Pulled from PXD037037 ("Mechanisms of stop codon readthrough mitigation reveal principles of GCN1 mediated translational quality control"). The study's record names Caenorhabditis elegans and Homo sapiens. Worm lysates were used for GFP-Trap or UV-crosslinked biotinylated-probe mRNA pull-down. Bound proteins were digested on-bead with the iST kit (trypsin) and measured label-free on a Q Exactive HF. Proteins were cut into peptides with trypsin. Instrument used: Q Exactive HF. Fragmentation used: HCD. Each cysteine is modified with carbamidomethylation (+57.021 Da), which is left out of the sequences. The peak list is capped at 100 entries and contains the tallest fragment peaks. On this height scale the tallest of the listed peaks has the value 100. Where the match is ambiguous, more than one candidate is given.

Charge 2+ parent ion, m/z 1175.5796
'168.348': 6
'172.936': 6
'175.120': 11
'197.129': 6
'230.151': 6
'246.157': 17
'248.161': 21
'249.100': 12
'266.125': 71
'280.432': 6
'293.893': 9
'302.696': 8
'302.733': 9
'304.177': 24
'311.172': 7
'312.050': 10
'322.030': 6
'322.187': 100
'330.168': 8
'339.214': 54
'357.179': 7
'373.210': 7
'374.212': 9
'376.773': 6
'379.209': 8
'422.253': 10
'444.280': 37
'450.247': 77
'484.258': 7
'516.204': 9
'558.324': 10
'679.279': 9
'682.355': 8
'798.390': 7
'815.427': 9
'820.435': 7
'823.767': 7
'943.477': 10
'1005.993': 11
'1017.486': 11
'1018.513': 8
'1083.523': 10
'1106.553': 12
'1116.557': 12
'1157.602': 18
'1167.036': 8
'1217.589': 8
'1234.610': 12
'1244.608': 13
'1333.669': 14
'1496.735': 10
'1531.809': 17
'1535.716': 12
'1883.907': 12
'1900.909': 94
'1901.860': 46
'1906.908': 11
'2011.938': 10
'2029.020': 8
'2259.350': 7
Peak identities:
248.161	y2
444.280	y4
558.324	y5
815.427	y7
943.477	y8
1106.553	y9
1234.610	y10
1333.669	y11
1496.735	y12
1900.909	y16
1083.523	y18^2
322.187	b3
450.247	b4
1017.486	b9
1116.557	b10
1244.608	b11
1535.716	b13
1906.908	b16
230.151	y2-H2O
798.390	y7-NH3
1217.589	y10-NH3
1883.907	y16-NH3
2011.938	y17-NH3
1005.993	y17-H2O^2
304.177	b3-H2O
422.253	a4
197.129	PV internal
266.125	HQ internal
311.172	NPV internal
379.209	LHQ internal
Sequences that fit:
* ALHQPSGYYVQYQQENPVTK	very high, 99%
PTMs: none
Formula: C106H156N28O33
Monoisotopic mass: 2349.1390 Da
Cleavages seen: 12 of 19
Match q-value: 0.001
From protein: CCHC-type domain-containing protein (CELE_F15D4.5, Q93513)
Species: Caenorhabditis elegans
Observed mass: 2349.145 Da
Termini: one end was not made by the enzyme